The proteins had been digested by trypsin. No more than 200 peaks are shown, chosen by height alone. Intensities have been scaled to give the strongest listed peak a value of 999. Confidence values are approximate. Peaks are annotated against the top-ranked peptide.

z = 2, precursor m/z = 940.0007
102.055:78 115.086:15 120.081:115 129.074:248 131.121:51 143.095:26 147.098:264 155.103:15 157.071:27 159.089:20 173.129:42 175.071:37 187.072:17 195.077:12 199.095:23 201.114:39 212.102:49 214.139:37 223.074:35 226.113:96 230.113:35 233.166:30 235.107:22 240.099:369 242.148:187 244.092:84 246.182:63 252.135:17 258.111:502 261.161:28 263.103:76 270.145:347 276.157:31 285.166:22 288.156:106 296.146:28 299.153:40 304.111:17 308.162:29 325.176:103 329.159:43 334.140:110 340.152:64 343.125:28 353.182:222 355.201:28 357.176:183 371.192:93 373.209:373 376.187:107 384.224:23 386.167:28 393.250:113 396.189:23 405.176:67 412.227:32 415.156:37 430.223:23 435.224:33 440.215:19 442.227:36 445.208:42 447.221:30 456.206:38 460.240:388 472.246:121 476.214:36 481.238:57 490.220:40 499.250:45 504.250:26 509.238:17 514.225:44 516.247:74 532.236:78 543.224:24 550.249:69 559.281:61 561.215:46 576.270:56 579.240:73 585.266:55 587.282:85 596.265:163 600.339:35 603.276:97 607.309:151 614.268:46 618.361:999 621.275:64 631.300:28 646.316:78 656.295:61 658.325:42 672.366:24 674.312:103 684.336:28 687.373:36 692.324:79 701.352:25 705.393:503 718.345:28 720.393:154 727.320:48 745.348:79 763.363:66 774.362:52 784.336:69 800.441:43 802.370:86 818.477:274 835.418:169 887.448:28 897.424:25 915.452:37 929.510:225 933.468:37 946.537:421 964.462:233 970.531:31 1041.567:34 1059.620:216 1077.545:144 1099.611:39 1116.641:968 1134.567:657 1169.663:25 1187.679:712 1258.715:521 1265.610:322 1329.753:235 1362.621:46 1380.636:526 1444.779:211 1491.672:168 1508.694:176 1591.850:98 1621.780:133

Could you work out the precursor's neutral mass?
1877.987 Da; that is (m/z − 1.00728) times 2.

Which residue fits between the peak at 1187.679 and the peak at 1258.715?
They sit 71.036 apart, and that matches alanine (A) (residue mass 71.037).

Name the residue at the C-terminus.
It is lysine (K).

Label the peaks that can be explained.
imm F	120.08
b(2)	175.07
int DA	187.07
int IF-CO	233.17
int FD-CO	235.11
int IQ	242.15
y(2)	246.18
int DAA	258.11
int IF	261.16
int FD	263.10
b(3)-H2O	270.15
b(3)	288.16
int FDA	334.14
int IFD	376.19
y(3)	393.25
int FDAA	405.18
b(4)	435.22
int IFDA	447.22
b(5)-H2O	532.24
b(5)	550.25
b(6)-H2O	603.28
y(5)	618.36
b(7)-H2O	674.31
b(7)	692.32
y(6)	705.39
b(8)-H2O	745.35
b(8)	763.36
b(9)-H2O	802.37
y(7)	818.48
b(10)-H2O	915.45
y(8)-NH3	929.51
b(10)	933.47
y(8)	946.54
y(9)	1059.62
y(10)-NH3	1099.61
y(10)	1116.64
y(11)-H2O	1169.66
y(11)	1187.68
y(12)	1258.72
y(13)	1329.75
y(14)	1444.78
y(15)	1591.85

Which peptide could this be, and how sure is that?
SSIFDAAAGIQLSPQFVK
Confidence in the match: almost certain, 99%
Other possibilities: none in contention